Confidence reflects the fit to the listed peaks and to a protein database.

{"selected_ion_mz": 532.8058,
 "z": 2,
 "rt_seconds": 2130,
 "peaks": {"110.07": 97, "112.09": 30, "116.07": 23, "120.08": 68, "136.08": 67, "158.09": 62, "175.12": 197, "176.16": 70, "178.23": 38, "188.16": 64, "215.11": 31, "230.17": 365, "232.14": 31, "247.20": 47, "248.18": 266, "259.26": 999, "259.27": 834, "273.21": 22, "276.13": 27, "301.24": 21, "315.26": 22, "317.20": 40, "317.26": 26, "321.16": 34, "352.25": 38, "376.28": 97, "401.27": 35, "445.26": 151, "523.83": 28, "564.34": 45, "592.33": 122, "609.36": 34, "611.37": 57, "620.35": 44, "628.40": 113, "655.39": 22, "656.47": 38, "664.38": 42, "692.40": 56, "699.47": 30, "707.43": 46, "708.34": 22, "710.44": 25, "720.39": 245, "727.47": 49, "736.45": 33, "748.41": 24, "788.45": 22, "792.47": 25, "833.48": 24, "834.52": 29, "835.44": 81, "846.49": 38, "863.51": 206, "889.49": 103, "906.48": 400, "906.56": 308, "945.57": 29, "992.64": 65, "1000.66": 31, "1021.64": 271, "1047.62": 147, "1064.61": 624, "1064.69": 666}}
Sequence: [TMT6plex]-SQFQIGR
Est. probability: 90%
Runners-up: none
Calculated mass: 1063.5977 Da | Matched intensity: 27% | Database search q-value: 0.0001 | Protein: Uncharacterized RNA methyltransferase YfjO (yfjO, O31545) | Protein positions: 142-148 | Precursor neutral mass: 1063.597 Da | Order not fixed by the main ion series: none
Annotation: 1064.61 (precursor), 230.17 (tag ion), 720.39 (b4), 175.12 (y1), 445.26 (b2), 592.33 (b3), 120.08 (imm. F), 158.09 (y1-17), 692.40 (a4), 564.34 (a3), 620.35 (y5), 317.20 (b1), 232.14 (y2), 215.11 (y2-17), 112.09 (imm. R-17), 748.41 (y6), 833.48 (b5)

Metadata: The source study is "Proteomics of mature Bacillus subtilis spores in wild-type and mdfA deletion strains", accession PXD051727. This one is from Bacillus subtilis PY79. Recorded for this sample: strain: PY79; material: mature spores; extract: high pH reversed-phase peptide fraction; fraction: 6. Digested with trypsin. Run on Orbitrap Fusion.